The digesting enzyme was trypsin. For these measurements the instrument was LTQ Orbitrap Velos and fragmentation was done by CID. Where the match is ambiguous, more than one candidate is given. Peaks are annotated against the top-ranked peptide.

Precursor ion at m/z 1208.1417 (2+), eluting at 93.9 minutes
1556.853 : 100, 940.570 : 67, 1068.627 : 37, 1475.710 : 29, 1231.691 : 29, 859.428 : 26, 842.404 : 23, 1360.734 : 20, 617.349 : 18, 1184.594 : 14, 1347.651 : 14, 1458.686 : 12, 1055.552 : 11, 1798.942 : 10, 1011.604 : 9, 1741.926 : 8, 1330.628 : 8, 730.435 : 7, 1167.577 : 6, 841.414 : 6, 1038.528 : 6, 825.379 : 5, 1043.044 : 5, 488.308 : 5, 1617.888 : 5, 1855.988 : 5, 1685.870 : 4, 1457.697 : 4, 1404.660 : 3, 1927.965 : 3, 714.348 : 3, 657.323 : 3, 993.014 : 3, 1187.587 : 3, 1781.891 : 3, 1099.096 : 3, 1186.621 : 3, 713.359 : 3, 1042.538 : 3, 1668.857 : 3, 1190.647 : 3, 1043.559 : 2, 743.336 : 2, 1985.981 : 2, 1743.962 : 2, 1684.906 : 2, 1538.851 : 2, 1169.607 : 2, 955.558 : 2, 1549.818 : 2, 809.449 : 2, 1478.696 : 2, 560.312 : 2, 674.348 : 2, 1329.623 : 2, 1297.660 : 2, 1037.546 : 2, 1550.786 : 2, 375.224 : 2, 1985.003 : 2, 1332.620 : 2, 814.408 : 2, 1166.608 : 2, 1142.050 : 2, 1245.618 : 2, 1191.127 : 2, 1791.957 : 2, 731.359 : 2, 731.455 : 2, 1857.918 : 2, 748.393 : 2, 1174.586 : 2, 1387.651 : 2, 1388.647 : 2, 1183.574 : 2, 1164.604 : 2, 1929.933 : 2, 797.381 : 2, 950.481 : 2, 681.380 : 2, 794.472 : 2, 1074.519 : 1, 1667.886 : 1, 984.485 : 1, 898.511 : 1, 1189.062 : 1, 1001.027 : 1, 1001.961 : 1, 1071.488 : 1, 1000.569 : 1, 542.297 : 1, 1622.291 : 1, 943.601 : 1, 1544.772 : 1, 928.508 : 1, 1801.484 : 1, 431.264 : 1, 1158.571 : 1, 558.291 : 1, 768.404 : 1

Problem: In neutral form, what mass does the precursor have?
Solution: 2414.269 Da; that is (m/z − 1.00728) times 2.

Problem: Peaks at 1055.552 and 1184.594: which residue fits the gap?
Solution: The interval measures 129.042 and matches glutamate (E), residue mass 129.043.

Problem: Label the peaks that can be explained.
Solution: 375.224 y3, 431.264 b4, 488.308 y4, 542.297 b5-H2O, 560.312 b5, 617.349 y5, 657.323 b6-NH3, 674.348 b6, 681.380 int PLIEID, 713.359 b7-H2O, 714.348 b7-NH3, 730.435 y6, 841.414 b8-H2O, 842.404 b8-NH3, 859.428 b8, 940.570 y8, 984.485 y18-NH3^2, 993.014 y18^2, 1011.604 y9, 1037.546 b10-H2O, 1038.528 b10-NH3, 1042.538 y19^2, 1043.044 y19^2 iso1, 1055.552 b10, 1068.627 y10, 1099.096 y20^2, 1167.577 b11-NH3, 1184.594 b11, 1231.691 y11, 1330.628 b12-NH3, 1347.651 b12, 1360.734 y12, 1387.651 b13-NH3, 1388.647 b13-NH3 iso1, 1404.660 b13, 1457.697 b14-H2O, 1458.686 b14-NH3, 1475.710 b14, 1538.851 y14-H2O, 1556.853 y14, 1667.886 y15-NH3, 1684.906 y15, 1685.870 b16, 1741.926 y16, 1781.891 b17-NH3, 1798.942 b17, 1855.988 y17, 1927.965 b18, 1985.003 y18

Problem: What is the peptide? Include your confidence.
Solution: AFLVENGQPVEYGAPLIEIDLK
Match probability: 99%

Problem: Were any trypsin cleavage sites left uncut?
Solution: No, none.

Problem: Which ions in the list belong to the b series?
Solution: b4, b5, b6, b8, b10, b11, b12, b13, b14, b16, b17 and b18.